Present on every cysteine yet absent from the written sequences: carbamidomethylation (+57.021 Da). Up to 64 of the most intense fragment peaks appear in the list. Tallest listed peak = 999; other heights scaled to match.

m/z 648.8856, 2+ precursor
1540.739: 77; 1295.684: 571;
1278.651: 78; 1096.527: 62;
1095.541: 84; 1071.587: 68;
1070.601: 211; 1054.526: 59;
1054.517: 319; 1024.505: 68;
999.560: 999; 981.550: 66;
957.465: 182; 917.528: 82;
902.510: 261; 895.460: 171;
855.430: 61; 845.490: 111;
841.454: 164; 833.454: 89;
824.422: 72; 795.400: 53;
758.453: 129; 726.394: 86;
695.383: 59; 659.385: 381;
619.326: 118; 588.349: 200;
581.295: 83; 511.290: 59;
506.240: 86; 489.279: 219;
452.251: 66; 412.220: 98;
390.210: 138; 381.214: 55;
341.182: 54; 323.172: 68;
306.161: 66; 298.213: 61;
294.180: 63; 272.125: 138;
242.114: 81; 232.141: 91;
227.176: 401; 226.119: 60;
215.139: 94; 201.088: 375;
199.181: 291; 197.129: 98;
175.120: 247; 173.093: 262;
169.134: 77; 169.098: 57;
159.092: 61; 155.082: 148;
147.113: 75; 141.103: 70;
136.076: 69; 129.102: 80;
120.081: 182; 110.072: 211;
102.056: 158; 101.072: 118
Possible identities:
#1 LLAPGSVAVVGTGR | 0.99
Calculated monoisotopic mass: 1295.7561 Da
Mass error: +0.4 ppm
Explained intensity: 47%
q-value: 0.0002
Taxon: Streptomyces rimosus
Precursor neutral mass: 1295.757 Da
Residues the ladder does not order: G11-T12
Interpreted peaks: [(141.10, "internal AP-CO"), (155.08, "internal PG"), (169.10, "internal AP"), (175.12, "y1"), (199.18, "a2"), (226.12, "internal APG"), (227.18, "b2"), (232.14, "y2"), (242.11, "internal PGS"), (298.21, "b3"), (341.18, "internal PGSV"), (390.21, "y4"), (412.22, "internal PGSVA"), (489.28, "y5"), (511.29, "internal PGSVAV"), (588.35, "y6"), (659.39, "y7"), (758.45, "y8"), (845.49, "y9"), (902.51, "y10"), (981.55, "y11-H2O"), (999.56, "y11"), (1070.60, "y12")]

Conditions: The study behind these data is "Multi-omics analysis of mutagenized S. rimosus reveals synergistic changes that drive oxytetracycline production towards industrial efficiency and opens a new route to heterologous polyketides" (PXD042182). This sample is of Streptomyces rimosus subsp. rimosus origin. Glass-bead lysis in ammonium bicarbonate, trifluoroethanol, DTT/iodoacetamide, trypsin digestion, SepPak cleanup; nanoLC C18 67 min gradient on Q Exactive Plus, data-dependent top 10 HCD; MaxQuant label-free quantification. Experimental condition: material: cells. Protease used: trypsin. Fragments with a clear isotope pattern were recalculated as singly charged ions.